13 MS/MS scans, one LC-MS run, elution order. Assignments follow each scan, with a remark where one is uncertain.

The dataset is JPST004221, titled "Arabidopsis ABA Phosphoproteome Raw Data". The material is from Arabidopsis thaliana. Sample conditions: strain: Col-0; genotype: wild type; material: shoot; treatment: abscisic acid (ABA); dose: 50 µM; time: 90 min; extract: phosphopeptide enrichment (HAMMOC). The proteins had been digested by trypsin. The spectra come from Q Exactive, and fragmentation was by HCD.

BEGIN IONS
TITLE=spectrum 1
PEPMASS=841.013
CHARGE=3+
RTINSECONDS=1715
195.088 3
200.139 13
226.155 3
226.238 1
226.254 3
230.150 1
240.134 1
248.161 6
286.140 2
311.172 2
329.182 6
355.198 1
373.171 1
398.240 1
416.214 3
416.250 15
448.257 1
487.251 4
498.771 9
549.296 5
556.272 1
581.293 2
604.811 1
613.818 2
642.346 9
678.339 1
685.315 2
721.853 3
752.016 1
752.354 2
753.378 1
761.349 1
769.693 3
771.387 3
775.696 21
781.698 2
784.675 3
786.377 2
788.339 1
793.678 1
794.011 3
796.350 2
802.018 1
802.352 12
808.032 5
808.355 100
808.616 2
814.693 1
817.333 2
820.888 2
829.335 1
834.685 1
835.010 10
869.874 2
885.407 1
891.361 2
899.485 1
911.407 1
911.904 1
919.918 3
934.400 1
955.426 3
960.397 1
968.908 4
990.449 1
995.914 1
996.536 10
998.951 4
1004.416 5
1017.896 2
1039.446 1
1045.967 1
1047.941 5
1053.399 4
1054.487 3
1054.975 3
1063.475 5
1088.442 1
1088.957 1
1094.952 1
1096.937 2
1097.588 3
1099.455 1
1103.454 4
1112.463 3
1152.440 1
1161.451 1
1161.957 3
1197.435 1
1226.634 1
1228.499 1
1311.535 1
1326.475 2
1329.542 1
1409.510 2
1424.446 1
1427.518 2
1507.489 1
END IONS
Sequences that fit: {"AKESAS[+79.9663]ES[+79.9663]ESEETPKEPEPATK": "95%"}
Peak assignments: b2 (200.139), PK internal (226.155), y2-H2O (230.150), y2 (248.161), b3-H2O (311.172), b3 (329.182), PKE internal (355.198), y4-H2O (398.240), b4 (416.214), y4 (416.250), b5 (487.251), y9^2 (498.771), y10^2 (549.296), b6-H3PO4 (556.272), PKEPE internal (581.293), y11-H2O^2 (604.811), y11^2 (613.818), y6 (642.346), y12^2 (678.339), b7-H3PO4 (685.315), y13^2 (721.853), y7-H2O (753.378), y7 (771.387), y14^2 (786.377), prec-H3PO4^3 (808.355), y21^3 (817.333), y15-H3PO4^2 (820.888), prec-H2O^3 (835.010), y15^2 (869.874), y16-H3PO4^2 (885.407), b16-H3PO4^2 (891.361), y8 (899.485), y16^2 (934.400), y17-H3PO4^2 (968.908), y9 (996.536), b18-H3PO4^2 (1004.416), y17^2 (1017.896), y19-H3PO4^2 (1047.941), b18^2 (1053.399), y19^2 (1096.937), y10 (1097.588), y20-H3PO4^2 (1112.463), y20-H2O^2 (1152.440), y20^2 (1161.451), y20^2 13C (1161.957), b11-H3PO4 (1197.435), y11 (1226.634), b12-H3PO4 (1326.475), b12 (1424.446), b13-H3PO4 (1427.518), b13-H2O (1507.489)

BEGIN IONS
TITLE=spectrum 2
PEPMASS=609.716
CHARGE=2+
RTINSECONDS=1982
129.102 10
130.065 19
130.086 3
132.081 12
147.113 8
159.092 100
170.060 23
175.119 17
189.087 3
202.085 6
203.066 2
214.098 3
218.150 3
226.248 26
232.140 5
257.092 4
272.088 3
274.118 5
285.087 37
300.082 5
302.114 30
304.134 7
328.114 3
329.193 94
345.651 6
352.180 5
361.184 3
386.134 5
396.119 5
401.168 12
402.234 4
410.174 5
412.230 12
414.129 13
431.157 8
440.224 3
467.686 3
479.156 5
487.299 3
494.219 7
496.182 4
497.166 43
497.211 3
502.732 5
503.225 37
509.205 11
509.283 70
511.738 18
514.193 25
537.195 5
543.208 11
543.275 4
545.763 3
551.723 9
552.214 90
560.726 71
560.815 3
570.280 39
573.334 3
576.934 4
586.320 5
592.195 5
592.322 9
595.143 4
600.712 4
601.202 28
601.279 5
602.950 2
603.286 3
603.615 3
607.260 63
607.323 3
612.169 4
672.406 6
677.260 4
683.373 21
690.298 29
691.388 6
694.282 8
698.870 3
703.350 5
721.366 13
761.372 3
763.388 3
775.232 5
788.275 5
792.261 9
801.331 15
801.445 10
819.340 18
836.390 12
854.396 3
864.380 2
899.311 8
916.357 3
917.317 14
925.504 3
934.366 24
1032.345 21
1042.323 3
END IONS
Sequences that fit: {"WDET[+79.9663]PT[+79.9663]PGR": "99%"}
Peak assignments: Imm-W (159.092), y1 (175.119), y2 (232.140), a2 (274.118), b2 (302.114), y5^2 (304.134), y3 (329.193), y6-H3PO4^2 (345.651), y7-H3PO4^2 (410.174), y4-H3PO4 (412.230), b3 (431.157), y8-H3PO4^2 (467.686), y5-H3PO4 (509.283), b4-H3PO4 (514.193), prec-H3PO4^2 (560.726), prec-H2O^2 (600.712), prec-NH3^2 (601.202), y5 (607.260), b4 (612.169), y6-H3PO4 (690.298), y6 (788.275), b6-H3PO4 (792.261), y7-H3PO4 (819.340), y7-H2O (899.311), y7 (917.317), y8-H3PO4 (934.366), y8 (1032.345)

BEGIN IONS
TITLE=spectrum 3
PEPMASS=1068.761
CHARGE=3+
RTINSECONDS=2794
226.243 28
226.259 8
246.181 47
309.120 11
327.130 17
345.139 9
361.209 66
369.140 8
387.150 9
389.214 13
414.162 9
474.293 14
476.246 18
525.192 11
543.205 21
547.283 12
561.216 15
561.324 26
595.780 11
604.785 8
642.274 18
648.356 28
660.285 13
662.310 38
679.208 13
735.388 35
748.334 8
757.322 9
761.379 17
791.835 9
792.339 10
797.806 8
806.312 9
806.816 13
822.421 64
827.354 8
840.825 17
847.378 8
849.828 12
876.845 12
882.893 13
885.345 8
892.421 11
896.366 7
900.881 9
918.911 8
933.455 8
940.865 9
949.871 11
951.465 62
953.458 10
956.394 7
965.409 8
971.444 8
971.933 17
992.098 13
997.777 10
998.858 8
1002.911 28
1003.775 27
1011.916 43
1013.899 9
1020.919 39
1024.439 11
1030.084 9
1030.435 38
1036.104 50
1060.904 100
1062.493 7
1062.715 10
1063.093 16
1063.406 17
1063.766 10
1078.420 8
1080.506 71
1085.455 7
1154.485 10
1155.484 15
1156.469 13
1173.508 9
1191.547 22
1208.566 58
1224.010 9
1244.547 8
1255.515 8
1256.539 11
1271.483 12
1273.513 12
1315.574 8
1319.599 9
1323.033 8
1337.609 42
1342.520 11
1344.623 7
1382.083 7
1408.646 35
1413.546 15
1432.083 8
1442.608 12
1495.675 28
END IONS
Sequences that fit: {"ESQSEVKS[+79.9663]NSDAAS[+79.9663]ESAEQEESSSSIDVK": "65%", "ESQSEVKSNS[+79.9663]DAAS[+79.9663]ESAEQEESSSSIDVK": "35%"}
Peak assignments for the leading candidate: y2 (246.181), b3-H2O (327.130), b3 (345.139), y3 (361.209), EQE-H2O internal (369.140), EQE internal (387.150), b4-H2O (414.162), y4 (474.293), b5-H2O (543.205), b5 (561.216), y5 (561.324), y11-H2O^2 (595.780), y11^2 (604.785), b6-H2O (642.274), y6 (648.356), b6 (660.285), y7 (735.388), b15-H3PO4^2 (806.312), b15-H3PO4^2 13C (806.816), y8 (822.421), y16-H3PO4^2 (847.378), b16-H3PO4^2 (849.828), y17-H3PO4^2 (882.893), b17-H3PO4^2 (885.345), y16^2 (896.366), y9-H2O (933.455), b18-H3PO4^2 (949.871), y9 (951.465), b9-H3PO4 (971.444), b18^2 (998.858), b19-H3PO4^2 (1013.899), prec-H3PO4^3 (1036.104), y10-H2O (1062.493), prec-NH3^3 (1063.093), b20-H3PO4^2 (1078.420), y10 (1080.506), b11-H3PO4 (1173.508), y11-NH3 (1191.547), y11 (1208.566), y23-H3PO4^2 (1224.010), b12-H3PO4 (1244.547), b11 (1271.483), b13-H3PO4 (1315.574), y12-H2O (1319.599), y12 (1337.609), b12 (1342.520), y13 (1408.646), b13 (1413.546), y14 (1495.675)

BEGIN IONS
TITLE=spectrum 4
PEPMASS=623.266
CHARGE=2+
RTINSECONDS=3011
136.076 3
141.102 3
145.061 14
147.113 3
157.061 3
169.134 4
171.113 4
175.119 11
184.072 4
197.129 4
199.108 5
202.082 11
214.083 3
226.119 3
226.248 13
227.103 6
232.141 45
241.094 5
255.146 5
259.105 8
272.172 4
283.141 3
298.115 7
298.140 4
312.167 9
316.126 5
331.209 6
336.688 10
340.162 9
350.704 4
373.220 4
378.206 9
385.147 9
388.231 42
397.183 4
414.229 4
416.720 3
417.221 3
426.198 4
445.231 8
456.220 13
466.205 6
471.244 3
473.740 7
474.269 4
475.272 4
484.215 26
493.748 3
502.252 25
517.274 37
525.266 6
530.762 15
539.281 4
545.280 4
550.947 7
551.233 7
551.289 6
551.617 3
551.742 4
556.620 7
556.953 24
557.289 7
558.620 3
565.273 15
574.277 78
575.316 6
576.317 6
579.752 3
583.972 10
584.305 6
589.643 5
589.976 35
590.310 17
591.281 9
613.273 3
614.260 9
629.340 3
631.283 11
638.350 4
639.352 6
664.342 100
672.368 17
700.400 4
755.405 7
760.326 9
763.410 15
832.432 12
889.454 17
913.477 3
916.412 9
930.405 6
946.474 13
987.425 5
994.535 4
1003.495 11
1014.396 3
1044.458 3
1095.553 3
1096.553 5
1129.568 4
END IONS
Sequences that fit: {"SGGGGS[+79.9663]VFEGVGR": "99%"}
Peak assignments: b2 (145.061), y1 (175.119), b3-H2O (184.072), b3 (202.082), y2 (232.141), b4-H2O (241.094), b4 (259.105), b5-H2O (298.115), b5 (316.126), y3 (331.209), b6-H3PO4 (385.147), y4 (388.231), y8-H3PO4^2 (416.720), y8-H3PO4^2 13C (417.221), y9-H3PO4^2 (445.231), y10-H3PO4^2 (473.740), b7-H3PO4 (484.215), y11-H3PO4^2 (502.252), y5 (517.274), y12-H3PO4^2 (530.762), prec-H3PO4^2 (574.277), y12^2 (579.752), prec-H2O^2 (614.260), b8-H3PO4 (631.283), y6 (664.342), b9-H3PO4 (760.326), y7 (763.410), y8-H3PO4 (832.432), y9-H3PO4 (889.454), b11-H3PO4 (916.412), y8 (930.405), y10-H3PO4 (946.474), y9 (987.425), y11-H3PO4 (1003.495), b11 (1014.396), y10 (1044.458)

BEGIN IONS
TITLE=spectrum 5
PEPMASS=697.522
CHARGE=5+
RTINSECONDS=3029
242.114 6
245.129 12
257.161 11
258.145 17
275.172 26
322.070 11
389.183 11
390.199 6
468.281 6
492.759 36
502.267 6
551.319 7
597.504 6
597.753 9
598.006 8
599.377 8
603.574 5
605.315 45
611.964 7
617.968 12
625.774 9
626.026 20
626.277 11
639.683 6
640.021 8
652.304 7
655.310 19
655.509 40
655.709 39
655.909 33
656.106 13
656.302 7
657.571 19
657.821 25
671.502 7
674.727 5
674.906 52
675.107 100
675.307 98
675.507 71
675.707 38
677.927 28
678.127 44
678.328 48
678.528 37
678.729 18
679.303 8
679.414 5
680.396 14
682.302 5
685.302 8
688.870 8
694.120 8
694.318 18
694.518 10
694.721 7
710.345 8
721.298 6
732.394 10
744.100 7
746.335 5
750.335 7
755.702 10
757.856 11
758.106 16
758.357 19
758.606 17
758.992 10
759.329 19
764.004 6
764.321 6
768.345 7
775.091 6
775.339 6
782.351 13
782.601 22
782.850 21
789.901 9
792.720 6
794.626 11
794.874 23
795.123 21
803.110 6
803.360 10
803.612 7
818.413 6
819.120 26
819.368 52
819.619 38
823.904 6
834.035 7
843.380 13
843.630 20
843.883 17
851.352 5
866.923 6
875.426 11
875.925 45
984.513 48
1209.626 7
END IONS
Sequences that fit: {"LPFGGSMS[+79.9663]PHQPQQHQYHHPQPQQQIDQK": "35%", "LPFGGSMSPHQPQQHQY[+79.9663]HHPQPQQQIDQK": "15%", "LPFGGS[+79.9663]MSPHQPQQHQYHHPQPQQQIDQK": "10%", "other": "40%"}
Peak assignments for the leading candidate: y2-H2O (257.161), y2-NH3 (258.145), y2 (275.172), y3 (390.199), y8^2 (492.759), y10^2 (605.315), y28^5 (674.906), y28^5 13C (675.107), y28^5 13C2 (675.307), y28^5 13C3 (675.507), prec-H3PO4^5 (677.927), prec-H3PO4^5 13C (678.127), prec-H3PO4^5 13C2 (678.328), prec-H3PO4^5 13C3 (678.528), prec-NH3^5 (694.120), prec-NH3^5 13C (694.318), prec-NH3^5 13C2 (694.518), prec-NH3^5 13C3 (694.721), y18^3 (755.702), b19^3 (758.992), b19^3 13C (759.329), y13^2 (823.904), b21^3 (834.035), y8 (984.513), y10 (1209.626)

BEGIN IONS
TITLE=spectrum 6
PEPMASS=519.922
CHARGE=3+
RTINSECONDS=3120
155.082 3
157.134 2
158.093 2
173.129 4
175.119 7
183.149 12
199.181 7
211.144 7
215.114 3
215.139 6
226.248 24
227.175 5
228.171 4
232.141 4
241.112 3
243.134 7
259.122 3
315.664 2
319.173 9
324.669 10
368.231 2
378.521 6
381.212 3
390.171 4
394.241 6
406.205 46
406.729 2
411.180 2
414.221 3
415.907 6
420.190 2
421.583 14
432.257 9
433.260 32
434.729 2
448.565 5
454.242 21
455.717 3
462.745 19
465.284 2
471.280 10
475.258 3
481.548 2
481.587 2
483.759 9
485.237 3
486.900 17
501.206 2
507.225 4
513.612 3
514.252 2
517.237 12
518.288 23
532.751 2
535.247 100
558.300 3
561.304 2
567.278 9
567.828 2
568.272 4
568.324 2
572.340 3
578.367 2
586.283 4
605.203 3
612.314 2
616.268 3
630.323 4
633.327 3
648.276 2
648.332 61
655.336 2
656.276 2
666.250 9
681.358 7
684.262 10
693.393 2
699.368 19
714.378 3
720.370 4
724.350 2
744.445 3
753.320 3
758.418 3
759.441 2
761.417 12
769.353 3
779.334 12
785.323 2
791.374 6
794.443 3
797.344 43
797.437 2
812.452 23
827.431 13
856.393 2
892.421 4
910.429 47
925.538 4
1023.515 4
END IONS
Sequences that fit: {"KSES[+79.9663]ATLLIESSGR": "65%", "KS[+79.9663]ESATLLIESSGR": "35%"}
Peak assignments for the leading candidate: y1-NH3 (158.093), y1 (175.119), LL-CO internal (199.181), y2-NH3 (215.114), TL internal (215.139), LL internal (227.175), y2 (232.141), IE internal (243.134), y5-H2O^2 (259.122), y6-H2O^2 (315.664), y3 (319.173), y6^2 (324.669), y7^2 (381.212), b7-H2O^2 (390.171), y4 (406.205), b8-H3PO4^2 (406.729), b8^2 (455.717), b5-H3PO4 (485.237), prec-NH3^3 (514.252), y5-H2O (517.237), y5 (535.247), b10-NH3^2 (568.272), b6-H3PO4 (586.283), y6-H2O (630.323), y6 (648.332), b6-H2O (666.250), b6 (684.262), b7-H3PO4 (699.368), y7 (761.417), a7 (769.353), b7-H2O (779.334), b7 (797.344), b8-H3PO4 (812.452), b8-H2O (892.421), b8 (910.429), b9-H3PO4 (925.538), b9 (1023.515)

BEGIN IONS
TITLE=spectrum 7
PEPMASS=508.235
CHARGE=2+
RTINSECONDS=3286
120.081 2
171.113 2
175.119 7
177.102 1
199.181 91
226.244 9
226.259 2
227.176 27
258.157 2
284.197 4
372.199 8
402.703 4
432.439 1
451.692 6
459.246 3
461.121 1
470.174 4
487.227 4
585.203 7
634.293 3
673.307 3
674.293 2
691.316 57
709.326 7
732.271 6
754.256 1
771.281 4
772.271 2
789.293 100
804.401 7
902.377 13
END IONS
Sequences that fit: {"IIGFDNT[+79.9663]R": "99%"}
Peak assignments: Imm-F (120.081), IG internal (171.113), y1 (175.119), a2 (199.181), b2 (227.176), y2-H3PO4 (258.157), b3 (284.197), y3-H3PO4 (372.199), y7-H3PO4^2 (402.703), y7^2 (451.692), prec-H3PO4^2 (459.246), y3 (470.174), y4-H3PO4 (487.227), y4 (585.203), y5-H3PO4 (634.293), y6-H3PO4 (691.316), y5 (732.271), y6-H2O (771.281), y6-NH3 (772.271), y6 (789.293), y7-H3PO4 (804.401), y7 (902.377)

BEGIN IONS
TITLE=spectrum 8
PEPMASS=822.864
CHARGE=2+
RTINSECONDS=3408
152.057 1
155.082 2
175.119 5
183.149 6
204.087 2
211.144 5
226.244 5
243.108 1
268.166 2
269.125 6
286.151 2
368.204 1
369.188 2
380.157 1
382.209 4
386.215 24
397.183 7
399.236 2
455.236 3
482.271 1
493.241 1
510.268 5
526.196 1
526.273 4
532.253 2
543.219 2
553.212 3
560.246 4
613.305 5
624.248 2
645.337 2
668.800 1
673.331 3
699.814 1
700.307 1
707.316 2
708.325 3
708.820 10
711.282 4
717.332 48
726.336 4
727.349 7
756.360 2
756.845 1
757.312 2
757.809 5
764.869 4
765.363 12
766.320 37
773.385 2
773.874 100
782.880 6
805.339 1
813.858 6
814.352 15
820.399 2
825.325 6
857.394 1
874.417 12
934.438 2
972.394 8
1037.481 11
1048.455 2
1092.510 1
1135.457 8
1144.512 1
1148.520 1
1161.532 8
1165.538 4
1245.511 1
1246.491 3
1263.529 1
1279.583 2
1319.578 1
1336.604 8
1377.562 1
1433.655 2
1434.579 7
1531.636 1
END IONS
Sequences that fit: {"IPGNQYFNSAS[+79.9663]PNR": "99%"}
Peak assignments: PG internal (155.082), y1 (175.119), a2 (183.149), b2 (211.144), NQ internal (243.108), b3 (268.166), PGN internal (269.125), y3-H2O (368.204), y3-NH3 (369.188), b4 (382.209), y3 (386.215), PGNQ internal (397.183), y4-H3PO4 (455.236), a5 (482.271), b5-NH3 (493.241), b5 (510.268), y5-H3PO4 (526.273), y4 (553.212), PGNQY internal (560.246), y6-H3PO4 (613.305), y5 (624.248), a6 (645.337), y12-H3PO4^2 (668.800), b6 (673.331), PGNQYF internal (707.316), y6 (711.282), y13-H3PO4^2 (717.332), y7-H3PO4 (727.349), y13-H2O^2 (757.312), y13-NH3^2 (757.809), y13^2 (766.320), prec-H3PO4^2 (773.874), prec-H2O^2 (813.858), prec-NH3^2 (814.352), b7 (820.399), y7 (825.325), y8-H3PO4 (874.417), b8 (934.438), y8 (972.394), y9-H3PO4 (1037.481), b10 (1092.510), y9 (1135.457), b11-H3PO4 (1161.532), y10-H3PO4 (1165.538), y10-H2O (1245.511), y10-NH3 (1246.491), y11-H3PO4 (1279.583), y12-H3PO4 (1336.604), y11 (1377.562), y13-H3PO4 (1433.655), y12 (1434.579), y13 (1531.636)

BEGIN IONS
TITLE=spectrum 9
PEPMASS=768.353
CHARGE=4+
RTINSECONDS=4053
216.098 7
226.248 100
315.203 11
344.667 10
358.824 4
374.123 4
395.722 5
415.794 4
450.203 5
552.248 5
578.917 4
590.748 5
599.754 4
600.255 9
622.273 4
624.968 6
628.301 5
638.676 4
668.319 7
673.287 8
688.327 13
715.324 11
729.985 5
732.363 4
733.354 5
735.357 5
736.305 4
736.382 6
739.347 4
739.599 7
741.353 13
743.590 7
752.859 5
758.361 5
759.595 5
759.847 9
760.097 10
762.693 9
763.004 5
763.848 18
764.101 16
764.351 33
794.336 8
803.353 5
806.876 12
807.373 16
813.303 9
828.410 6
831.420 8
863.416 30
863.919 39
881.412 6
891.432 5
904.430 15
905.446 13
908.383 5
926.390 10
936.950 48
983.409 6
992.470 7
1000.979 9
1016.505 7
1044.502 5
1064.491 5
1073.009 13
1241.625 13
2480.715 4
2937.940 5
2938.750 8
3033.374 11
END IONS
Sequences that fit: {"LSKS[+79.9663]DDSLGSQFLM[+15.9949]SHPQASTGQQEPAK": "45%", "LS[+79.9663]KSDDSLGSQFLM[+15.9949]SHPQASTGQQEPAK": "40%"}
Peak assignments for the leading candidate: y3 (315.203), b11-H2O^2 (590.748), b11^2 (599.754), y17^3 (624.968), b6-H3PO4 (628.301), b12^2 (673.287), b7-H3PO4 (715.324), y14^2 (733.354), prec-H2O^4 (763.848), prec-NH3^4 (764.101), prec-NH3^4 13C (764.351), b14-H2O^2 (794.336), b14^2 (803.353), y15^2 (806.876), y15^2 13C (807.373), b7 (813.303), b8-H3PO4 (828.410), y16-CH4SO^2 (831.420), y16^2 (863.416), y16^2 13C (863.919), b8-H2O (908.383), b8 (926.390), y17^2 (936.950), b9 (983.409), y18-NH3^2 (992.470), y18^2 (1000.979), y10 (1016.505), y19^2 (1044.502), y20-NH3^2 (1064.491), y20^2 (1073.009), y12 (1241.625)

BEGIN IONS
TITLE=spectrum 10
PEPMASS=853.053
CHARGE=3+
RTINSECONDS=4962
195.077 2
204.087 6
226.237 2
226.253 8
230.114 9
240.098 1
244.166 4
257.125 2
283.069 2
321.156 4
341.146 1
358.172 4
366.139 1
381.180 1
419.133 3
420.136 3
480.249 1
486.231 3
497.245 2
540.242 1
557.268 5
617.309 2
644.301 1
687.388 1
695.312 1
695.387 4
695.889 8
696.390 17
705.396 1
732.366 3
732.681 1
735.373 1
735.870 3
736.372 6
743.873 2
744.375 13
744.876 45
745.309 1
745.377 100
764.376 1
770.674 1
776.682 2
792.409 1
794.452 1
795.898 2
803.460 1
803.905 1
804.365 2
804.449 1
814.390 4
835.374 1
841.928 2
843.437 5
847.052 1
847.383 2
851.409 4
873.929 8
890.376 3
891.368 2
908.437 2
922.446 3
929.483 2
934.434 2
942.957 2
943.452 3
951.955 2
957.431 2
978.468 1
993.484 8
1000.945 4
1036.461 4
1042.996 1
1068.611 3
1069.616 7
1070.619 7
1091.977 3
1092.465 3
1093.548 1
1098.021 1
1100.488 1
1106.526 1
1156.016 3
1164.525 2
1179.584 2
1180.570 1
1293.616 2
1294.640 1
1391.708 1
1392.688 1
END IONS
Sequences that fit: {"TQQQASS[+79.9663]PGEGLNSVAASFHVM[+15.9949]SK": "99%"}
Peak assignments: b2 (230.114), b3-NH3 (341.146), b3 (358.172), y3 (381.180), y4 (480.249), b4 (486.231), y9^2 (497.245), b5-NH3 (540.242), b5 (557.268), y5 (617.309), b6 (644.301), y14^2 (732.366), y6 (764.376), y22^3 (776.682), y17-CH4SO^2 (841.928), prec-H2O^3 (847.052), prec-NH3^3 (847.383), y7 (851.409), y17^2 (873.929), y18-H3PO4^2 (908.437), y8 (922.446), y9-CH4SO (929.483), y19-H3PO4^2 (951.955), y18^2 (957.431), y9 (993.484), y19^2 (1000.945), y20^2 (1036.461), y21-NH3^2 (1091.977), y21^2 (1100.488), y22-NH3^2 (1156.016), y22^2 (1164.525), y11 (1179.584), y12 (1293.616)

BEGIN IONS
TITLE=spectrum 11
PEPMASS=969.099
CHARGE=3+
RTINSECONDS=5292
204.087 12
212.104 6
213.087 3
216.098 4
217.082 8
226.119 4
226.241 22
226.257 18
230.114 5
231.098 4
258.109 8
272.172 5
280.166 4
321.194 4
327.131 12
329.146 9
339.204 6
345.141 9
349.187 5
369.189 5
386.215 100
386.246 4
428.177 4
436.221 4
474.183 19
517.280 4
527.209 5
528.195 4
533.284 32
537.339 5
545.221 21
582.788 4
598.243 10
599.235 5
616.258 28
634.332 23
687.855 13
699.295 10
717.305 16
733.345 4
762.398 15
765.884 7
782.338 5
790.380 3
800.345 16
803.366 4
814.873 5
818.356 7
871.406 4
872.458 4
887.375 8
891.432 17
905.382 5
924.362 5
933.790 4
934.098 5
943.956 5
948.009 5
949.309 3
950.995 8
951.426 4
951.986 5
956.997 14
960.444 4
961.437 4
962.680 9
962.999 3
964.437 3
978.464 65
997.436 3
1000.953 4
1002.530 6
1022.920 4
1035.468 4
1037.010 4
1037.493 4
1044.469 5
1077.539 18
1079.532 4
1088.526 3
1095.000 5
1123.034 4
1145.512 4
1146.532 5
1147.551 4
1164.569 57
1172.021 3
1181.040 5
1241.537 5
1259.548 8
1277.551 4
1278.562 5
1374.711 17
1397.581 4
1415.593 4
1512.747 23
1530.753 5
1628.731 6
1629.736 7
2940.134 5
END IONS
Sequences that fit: {"DTQEAATTSGDSISS[+79.9663]PISVSEQTFPNR": "90%", "DTQEAATTSGDSIS[+79.9663]SPISVSEQTFPNR": "5%"}
Peak assignments for the leading candidate: PN internal (212.104), b2 (217.082), TQ internal (230.114), QE internal (258.109), b3-H2O (327.131), QEA internal (329.146), b3 (345.141), y3-NH3 (369.189), y3 (386.215), b4 (474.183), b5-H2O (527.209), b5-NH3 (528.195), y4 (533.284), b5 (545.221), y10^2 (582.788), b6-H2O (598.243), b6-NH3 (599.235), b6 (616.258), y5 (634.332), y12^2 (687.855), b7-H2O (699.295), b7 (717.305), y14-H3PO4^2 (765.884), b8-H2O (800.345), y14^2 (814.873), b8 (818.356), y15^2 (871.406), b9-H2O (887.375), y7 (891.432), b9 (905.382), y8-NH3 (961.437), y8 (978.464), y18^2 (1000.953), y19-H2O^2 (1035.468), y19^2 (1044.469), y9 (1077.539), y20^2 (1095.000), y21^2 (1145.512), y10 (1164.569), y22-H2O^2 (1172.021), y22^2 (1181.040), b13-H2O (1259.548), b13 (1277.551), b13 13C (1278.562), y12 (1374.711), y14-H3PO4 (1530.753), y14 (1628.731), y14 13C (1629.736)

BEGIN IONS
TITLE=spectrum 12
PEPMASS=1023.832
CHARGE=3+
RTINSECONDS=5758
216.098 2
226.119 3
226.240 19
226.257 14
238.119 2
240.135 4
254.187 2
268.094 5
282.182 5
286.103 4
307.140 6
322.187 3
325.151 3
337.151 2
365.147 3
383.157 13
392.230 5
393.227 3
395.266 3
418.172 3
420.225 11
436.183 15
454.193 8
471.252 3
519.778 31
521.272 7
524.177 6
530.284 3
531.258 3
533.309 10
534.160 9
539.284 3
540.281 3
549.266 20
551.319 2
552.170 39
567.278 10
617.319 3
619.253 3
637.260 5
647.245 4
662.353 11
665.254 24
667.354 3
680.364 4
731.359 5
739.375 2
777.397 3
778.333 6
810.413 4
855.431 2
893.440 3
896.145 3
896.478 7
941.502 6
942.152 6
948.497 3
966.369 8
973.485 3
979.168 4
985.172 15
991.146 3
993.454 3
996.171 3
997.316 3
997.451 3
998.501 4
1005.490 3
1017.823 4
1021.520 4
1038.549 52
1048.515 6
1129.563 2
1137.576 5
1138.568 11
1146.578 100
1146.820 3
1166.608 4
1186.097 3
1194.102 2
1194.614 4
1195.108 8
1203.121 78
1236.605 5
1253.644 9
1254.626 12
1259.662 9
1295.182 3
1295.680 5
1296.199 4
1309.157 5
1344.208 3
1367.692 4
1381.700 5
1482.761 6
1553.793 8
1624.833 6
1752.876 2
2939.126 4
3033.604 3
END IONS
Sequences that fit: {"[+42.0106]-SSS[+79.9663]PAILPVTNQQAATQSQPPINSHAFR": "75%", "[+42.0106]-SS[+79.9663]SPAILPVTNQQAATQSQPPINSHAFR": "15%", "[+42.0106]-S[+79.9663]SSPAILPVTNQQAATQSQPPINSHAFR": "5%"}
Peak assignments for the leading candidate: TN internal (216.098), QP internal (226.119), PAI internal (282.182), b3-H3PO4 (286.103), y2 (322.187), b4-H3PO4 (383.157), y3 (393.227), PAIL internal (395.266), b5-H3PO4 (454.193), y8^2 (471.252), y9^2 (519.778), a5 (524.177), y4 (530.284), b5-H2O (534.160), PVTNQ internal (540.281), b5 (552.170), b6-H3PO4 (567.278), y5 (617.319), a6 (637.260), b6-H2O (647.245), b6 (665.254), b7-H3PO4 (680.364), y6 (731.359), y14^2 (777.397), b7 (778.333), y25^3 (896.145), y25^3 13C (896.478), y8 (941.502), prec-H2O^3 (1017.823), y9-NH3 (1021.520), y9 (1038.549), y19^2 (1048.515), y21-H2O^2 (1137.576), y21^2 (1146.578), y10 (1166.608), y22-H2O^2 (1194.102), y22-NH3^2 (1194.614), y22-NH3^2 13C (1195.108), y22^2 (1203.121), y11-NH3 (1236.605), y11 (1253.644), y23^2 (1259.662), y24^2 (1295.182), y24^2 13C (1295.680), y12 (1381.700), y13 (1482.761), y14 (1553.793), y15 (1624.833), y16 (1752.876)

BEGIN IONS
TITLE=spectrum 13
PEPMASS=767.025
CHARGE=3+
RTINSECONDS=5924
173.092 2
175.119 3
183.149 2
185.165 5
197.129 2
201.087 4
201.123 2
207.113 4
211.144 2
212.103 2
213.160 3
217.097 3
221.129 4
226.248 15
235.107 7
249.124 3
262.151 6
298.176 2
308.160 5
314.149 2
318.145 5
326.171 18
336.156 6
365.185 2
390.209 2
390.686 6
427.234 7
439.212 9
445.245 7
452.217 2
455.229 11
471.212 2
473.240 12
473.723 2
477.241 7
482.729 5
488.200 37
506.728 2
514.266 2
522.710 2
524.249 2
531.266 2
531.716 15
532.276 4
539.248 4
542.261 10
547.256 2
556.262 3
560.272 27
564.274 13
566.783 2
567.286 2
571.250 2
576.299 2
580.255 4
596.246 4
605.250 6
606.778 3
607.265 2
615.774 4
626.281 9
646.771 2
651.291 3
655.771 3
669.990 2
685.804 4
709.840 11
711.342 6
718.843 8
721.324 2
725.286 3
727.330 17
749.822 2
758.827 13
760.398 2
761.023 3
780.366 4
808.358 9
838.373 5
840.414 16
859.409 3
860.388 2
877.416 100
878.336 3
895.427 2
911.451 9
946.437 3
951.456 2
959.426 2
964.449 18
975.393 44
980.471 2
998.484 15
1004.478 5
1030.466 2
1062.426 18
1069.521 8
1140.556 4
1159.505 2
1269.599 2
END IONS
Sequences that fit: {"S[+79.9663]KSFTNLTAEAASALTSSSSMK": "85%", "SKS[+79.9663]FTNLTAEAASALTSSSSMK": "5%"}
Peak assignments for the leading candidate: y3 (365.185), y4 (452.217), b8-H2O^2 (471.212), b9-H2O^2 (506.728), b10-H3PO4^2 (531.266), y5 (539.248), b11-H3PO4^2 (566.783), b11-H3PO4^2 13C (567.286), b10-H2O^2 (571.250), b10^2 (580.255), b11-NH3^2 (607.265), b11^2 (615.774), y6 (626.281), b12^2 (651.291), b13-H2O^2 (685.804), b14-H2O^2 (721.324), y7 (727.330), b7-H3PO4 (760.398), prec-H2O^3 (761.023), y8 (840.414), y9 (911.451), b8 (959.426), y10-H2O (980.471), y10 (998.484), b9 (1030.466), y11 (1069.521), y12 (1140.556), b10 (1159.505), y13 (1269.599)